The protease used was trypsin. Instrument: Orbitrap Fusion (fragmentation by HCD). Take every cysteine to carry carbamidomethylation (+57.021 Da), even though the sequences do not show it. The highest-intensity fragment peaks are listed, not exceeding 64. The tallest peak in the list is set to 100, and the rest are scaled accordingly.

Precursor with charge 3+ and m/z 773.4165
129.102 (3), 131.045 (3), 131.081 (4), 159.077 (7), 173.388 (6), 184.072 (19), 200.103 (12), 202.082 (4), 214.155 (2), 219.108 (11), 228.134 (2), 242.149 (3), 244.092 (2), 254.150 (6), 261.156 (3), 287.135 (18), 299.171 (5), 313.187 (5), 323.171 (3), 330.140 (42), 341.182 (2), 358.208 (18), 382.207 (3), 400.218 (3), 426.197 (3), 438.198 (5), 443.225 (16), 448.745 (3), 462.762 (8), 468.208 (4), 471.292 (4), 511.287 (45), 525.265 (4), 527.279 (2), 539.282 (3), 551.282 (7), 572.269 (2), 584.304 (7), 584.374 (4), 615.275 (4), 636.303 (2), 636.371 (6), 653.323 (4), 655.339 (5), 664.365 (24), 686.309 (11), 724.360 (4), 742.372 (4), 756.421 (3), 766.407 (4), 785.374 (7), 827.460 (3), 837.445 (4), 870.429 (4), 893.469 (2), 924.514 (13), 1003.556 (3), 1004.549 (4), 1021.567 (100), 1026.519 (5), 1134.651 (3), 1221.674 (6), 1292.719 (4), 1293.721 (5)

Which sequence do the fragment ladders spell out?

The 3+ precursor at m/z 773.4165 corresponds to a neutral mass of 2317.228 Da.

y series | from C-terminus | start H2O + H+ (19.018):
y2 261.156: +242.138 = a gap that could be E + L/I, or K + N
y3 358.208: +97.052 = P
y4 471.292: +113.084 = L/I
y5 584.374: +113.082 = L/I
y7 756.421: +172.047 = a gap that could be D + G
y8 827.460: +71.039 = A
y9 924.514: +97.054 = P
y10 1021.567: +97.053 = P
y11 1134.651: +113.084 = L/I
y12 1221.674: +87.023 = S
y13 1292.719: +71.045 = A
Spacing between the final y ion and MH+: 1025.52 = a stretch of undetermined residues

We read the b series from the N-terminus, starting from a proton (1.007):
b1 131.045: +130.038 = S with the terminal +43.01
b2 202.082: +71.037 = A
b3 330.140: +128.058 = Q
b4 443.225: +113.085 = L/I
b6 615.275: +172.050 = a gap that could be D + G
b7 686.309: +71.034 = A
b8 785.374: +99.065 = V
b10 1026.519: +241.145 = a gap that could be L/I + Q

Together the steps give (carb)-SAQL{172.050}AV{241.145}ASLPPA{172.047}LLP{242.138}, with each open stretch written as its mass. L is written for L/I.

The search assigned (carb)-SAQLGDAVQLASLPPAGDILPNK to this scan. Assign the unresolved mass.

The gap of 172.050 is GD, calculated 172.048.
The gap of 241.145 is QL, calculated 241.143.
The gap of 172.047 is GD, calculated 172.048.
The gap of 242.138 is NK, calculated 242.138.
The peptide's calculated mass is 2317.228 Da.

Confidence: strong, 90%
Marked peaks: 261.156 is y(2)+; 131.081 is y(2)++; 358.208 is y(3)+; 471.292 is y(4)+; 584.374 is y(5)+; 756.421 is y(7)+; 827.460 is y(8)+; 924.514 is y(9)+; 462.762 is y(9)++; 1021.567 is y(10)+; 511.287 is y(10)++; 1134.651 is y(11)+; 1221.674 is y(12)+; 1292.719 is y(13)+; 131.045 is b(1)+; 202.082 is b(2)+; 330.140 is b(3)+; 443.225 is b(4)+; 615.275 is b(6)+; 686.309 is b(7)+; 785.374 is b(8)+; 1026.519 is b(10)+; 129.102 is y(1)-H2O+; 341.182 is y(3)-NH3+; 1003.556 is y(10)-H2O+; 1004.549 is y(10)-NH3+; 184.072 is b(2)-H2O+; 426.197 is b(4)-NH3+; 159.077 is AS internal; 200.103 is AQ internal; 214.155 is QL-CO internal; 228.134 is VQ internal; 242.149 is QL internal; 244.092 is GDA internal; 299.171 is QLG internal; 313.187 is AQL internal; 323.171 is PPAG internal; 400.218 is QLAS internal; 438.198 is PPAGD internal; 551.282 is PPAGDI internal; 1293.721 is y(13)+ M+1